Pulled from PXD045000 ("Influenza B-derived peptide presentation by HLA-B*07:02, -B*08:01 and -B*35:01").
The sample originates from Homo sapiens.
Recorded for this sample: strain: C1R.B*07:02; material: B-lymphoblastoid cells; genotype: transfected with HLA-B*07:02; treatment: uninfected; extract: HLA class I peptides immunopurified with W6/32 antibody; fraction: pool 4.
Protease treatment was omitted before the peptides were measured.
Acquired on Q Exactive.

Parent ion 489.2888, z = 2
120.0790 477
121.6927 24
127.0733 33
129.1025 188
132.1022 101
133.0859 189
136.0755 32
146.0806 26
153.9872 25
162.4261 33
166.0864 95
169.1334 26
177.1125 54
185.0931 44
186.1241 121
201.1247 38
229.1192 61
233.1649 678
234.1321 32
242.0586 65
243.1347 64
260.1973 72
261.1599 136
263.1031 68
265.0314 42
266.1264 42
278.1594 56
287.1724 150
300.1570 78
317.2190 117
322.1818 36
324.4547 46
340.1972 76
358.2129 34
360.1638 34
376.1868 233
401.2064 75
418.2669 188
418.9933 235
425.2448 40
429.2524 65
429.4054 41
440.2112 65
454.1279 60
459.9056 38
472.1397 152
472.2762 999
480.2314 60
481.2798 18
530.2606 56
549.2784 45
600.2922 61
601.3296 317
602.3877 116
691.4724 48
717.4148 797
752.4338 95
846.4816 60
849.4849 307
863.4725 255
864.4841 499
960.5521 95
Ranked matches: {"IFDIATGKL": "99%"}
Calculated monoisotopic mass: 976.5593 Da
Share of listed intensity explained: 60%
Cleavages seen: 7 of 8
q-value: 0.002
Precursor neutral mass: 976.563 Da
Order taken from the database: I4-A5
Matched peaks: 472.2762 [y5-NH3], 717.4148 [y7], 233.1649 [a2], 864.4841 [y8], 120.0790 [imm(F)], 376.1868 [b3], 418.2669 [y4], 287.1724 [int(TGK)], 261.1599 [b2], 186.1241 [int(GK)], 317.2190 [y3], 602.3877 [y6], 132.1022 [y1], 300.1570 [int(DIA)], 401.2064 [int(DIAT)], 260.1973 [y2], 263.1031 [int(FD)], 229.1192 [int(DI)], 846.4816 [b8], 201.1247 [y4-NH3++]